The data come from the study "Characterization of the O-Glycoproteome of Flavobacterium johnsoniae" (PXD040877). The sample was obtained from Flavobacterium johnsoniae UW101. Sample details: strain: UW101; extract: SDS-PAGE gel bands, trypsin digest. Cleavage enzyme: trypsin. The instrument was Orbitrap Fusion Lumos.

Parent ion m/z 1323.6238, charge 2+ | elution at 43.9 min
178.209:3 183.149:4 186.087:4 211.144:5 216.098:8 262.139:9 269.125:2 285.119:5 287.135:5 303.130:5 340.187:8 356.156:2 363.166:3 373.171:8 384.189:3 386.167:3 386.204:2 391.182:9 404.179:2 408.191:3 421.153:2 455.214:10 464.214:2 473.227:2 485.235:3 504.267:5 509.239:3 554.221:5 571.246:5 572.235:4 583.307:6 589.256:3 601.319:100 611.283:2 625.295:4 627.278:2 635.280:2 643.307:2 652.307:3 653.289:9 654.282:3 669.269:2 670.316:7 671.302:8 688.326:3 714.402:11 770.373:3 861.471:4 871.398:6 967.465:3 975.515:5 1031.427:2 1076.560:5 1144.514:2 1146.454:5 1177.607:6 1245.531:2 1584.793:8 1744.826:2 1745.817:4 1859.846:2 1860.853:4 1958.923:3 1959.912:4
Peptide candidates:
  ANTSNTVVDC(cam)PYFTTNFIPLEDK - 99%
PTMs: carbamidomethylation on C10; Precursor error: +0.4 ppm; Share of listed intensity explained: 81%; Backbone bonds with an ion: 16 of 22; Measured neutral mass: 2645.233 Da; Order taken from the database: A1-N2, S4-T6, P11-F13, D22-K23
Fragment annotation: y(5) 601.319, y(6) 714.402, PLED internal 455.214, y(2) 262.139, y(3) 391.182, b(7)-NH3 671.302, NT internal 216.098, y(3)-H2O 373.171, PLE internal 340.187, y(13) 1584.793, b(7)-H2O 670.316, y(10) 1177.607, y(5)-H2O 583.307, IP internal 211.144, NTS internal 303.130, y(8) 975.515, y(4) 504.267, b(3) 287.135, NTS-H2O internal 285.119, y(9) 1076.560, b(6)-H2O 571.246, y(7) 861.471, IP-CO internal 183.149, y(16) 13C 1959.912, b(2) 186.087, b(6)-NH3 572.235, y(15) 13C 1860.853, y(14) 13C 1745.817, b(6) 589.256, y(16) 1958.923, PYF internal 408.191, b(7) 688.326, b(8)-NH3 770.373, PYFT internal 509.239, TNF internal 363.166, FTTN internal 464.214, b(3)-H2O 269.125, C(cam)PY internal 421.153, y(15) 1859.846, b(4)-H2O 356.156, y(14) 1744.826, TSNT internal 404.179